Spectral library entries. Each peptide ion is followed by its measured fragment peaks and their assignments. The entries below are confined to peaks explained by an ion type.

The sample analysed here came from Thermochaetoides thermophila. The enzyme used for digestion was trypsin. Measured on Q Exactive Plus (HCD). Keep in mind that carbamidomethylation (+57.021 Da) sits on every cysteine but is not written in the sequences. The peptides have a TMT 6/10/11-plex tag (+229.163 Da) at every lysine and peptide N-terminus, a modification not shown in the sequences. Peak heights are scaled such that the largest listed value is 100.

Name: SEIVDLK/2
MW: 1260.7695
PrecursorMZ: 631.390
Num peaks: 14
230.1695 100 intact tag
317.1997 9 b1
376.2744 78 y1
418.2491 7 a2
446.2433 30 b2
489.3582 82 y2
559.3292 23 b3
604.3860 19 y3
622.3851 12 precursor-H2O(2+)
658.3979 21 b4
703.4531 26 y4
773.4225 89 b5
816.5367 24 y5
945.5791 15 y6
Confidence: very high